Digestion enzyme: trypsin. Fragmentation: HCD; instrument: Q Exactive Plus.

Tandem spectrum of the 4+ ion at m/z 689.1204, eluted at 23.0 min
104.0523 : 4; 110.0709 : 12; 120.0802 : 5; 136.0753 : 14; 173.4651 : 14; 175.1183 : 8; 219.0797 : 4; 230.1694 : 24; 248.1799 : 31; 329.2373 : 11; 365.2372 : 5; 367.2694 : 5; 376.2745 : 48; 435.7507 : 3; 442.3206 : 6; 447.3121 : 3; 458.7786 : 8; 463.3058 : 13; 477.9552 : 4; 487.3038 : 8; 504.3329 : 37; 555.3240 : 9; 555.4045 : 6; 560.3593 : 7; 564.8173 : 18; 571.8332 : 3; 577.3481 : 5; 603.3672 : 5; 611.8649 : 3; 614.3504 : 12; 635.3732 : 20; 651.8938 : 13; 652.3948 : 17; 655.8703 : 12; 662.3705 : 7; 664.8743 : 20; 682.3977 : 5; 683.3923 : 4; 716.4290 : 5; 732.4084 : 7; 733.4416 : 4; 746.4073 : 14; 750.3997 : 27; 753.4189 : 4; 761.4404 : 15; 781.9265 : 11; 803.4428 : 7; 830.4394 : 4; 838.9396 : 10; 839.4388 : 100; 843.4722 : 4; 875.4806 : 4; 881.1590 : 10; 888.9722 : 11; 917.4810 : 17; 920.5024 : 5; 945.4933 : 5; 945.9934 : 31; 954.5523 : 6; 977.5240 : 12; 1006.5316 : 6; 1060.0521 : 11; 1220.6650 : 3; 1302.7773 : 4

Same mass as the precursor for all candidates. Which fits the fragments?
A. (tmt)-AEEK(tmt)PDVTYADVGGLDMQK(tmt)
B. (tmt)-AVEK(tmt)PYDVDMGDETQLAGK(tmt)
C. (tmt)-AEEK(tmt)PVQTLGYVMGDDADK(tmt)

Which one? A, (tmt)-AEEK(tmt)PDVTYADVGGLDMQK(tmt). For the b and y ions, the match counts are 17 for A, 2 for B and 3 for C.

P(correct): 0.99
Assignments: [(376.2745, "y(1)"), (504.3329, "y(2)"), (635.3732, "y(3)"), (750.3997, "y(4)"), (920.5024, "y(6)"), (977.5240, "y(7)"), (458.7786, "b(4)²⁺"), (564.8173, "b(6)²⁺"), (614.3504, "b(7)²⁺"), (664.8743, "b(8)²⁺"), (746.4073, "b(9)²⁺"), (781.9265, "b(10)²⁺"), (839.4388, "b(11)²⁺"), (888.9722, "b(12)²⁺"), (917.4810, "b(13)²⁺"), (945.9934, "b(14)²⁺"), (1060.0521, "b(16)²⁺"), (487.3038, "y(2)-NH3"), (655.8703, "b(8)-H2O²⁺"), (830.4394, "b(11)-H2O²⁺"), (104.0523, "imm(M)"), (136.0753, "imm(Y)"), (230.1694, "intact tag")]